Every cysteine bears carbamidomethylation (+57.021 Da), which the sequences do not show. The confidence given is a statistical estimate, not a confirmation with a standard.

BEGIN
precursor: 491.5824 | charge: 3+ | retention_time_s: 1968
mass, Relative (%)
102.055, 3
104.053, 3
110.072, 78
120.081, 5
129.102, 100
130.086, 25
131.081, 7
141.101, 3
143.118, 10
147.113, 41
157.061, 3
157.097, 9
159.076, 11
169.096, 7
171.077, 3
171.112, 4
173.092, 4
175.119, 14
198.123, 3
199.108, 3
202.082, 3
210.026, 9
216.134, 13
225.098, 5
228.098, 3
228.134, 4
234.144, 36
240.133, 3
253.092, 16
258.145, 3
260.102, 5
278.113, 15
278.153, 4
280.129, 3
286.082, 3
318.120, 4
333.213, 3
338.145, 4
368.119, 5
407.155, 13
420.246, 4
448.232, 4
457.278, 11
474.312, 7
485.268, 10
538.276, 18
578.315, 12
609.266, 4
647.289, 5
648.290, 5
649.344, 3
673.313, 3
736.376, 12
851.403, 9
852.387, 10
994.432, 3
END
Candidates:
#1 KGVAEHDSASASVSK, 99%
Chemical formula: C60H101N19O24 | Share of listed intensity explained: 73% | Bonds covered: 9 of 14 | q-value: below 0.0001
Peak annotations:
147.11 → y1
234.14 → y2
333.21 → y3
420.25 → y4
578.32 → y6
649.34 → y7
736.38 → y8
851.40 → y9
485.27 → b5
129.10 → y1-H2O
130.09 → y1-NH3
216.13 → y2-H2O
169.10 → b2-NH3
457.28 → a5
131.08 → int SA-CO
143.12 → int VA-CO
157.10 → int GV
159.08 → int SA
171.11 → int VA
225.10 → int HD-CO
228.13 → int GVA
240.13 → int ASV-H2O
253.09 → int HD
258.15 → int ASV
338.15 → int AEH
102.06 → imm(E)
110.07 → imm(H)

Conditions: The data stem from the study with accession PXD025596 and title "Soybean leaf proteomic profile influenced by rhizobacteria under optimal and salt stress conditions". Sample from Glycine max. Sample details: material: leaf; setting: growth chamber, vermiculite; time: 28 days after planting. Enzyme: trypsin. Instrument = Q Exactive HF.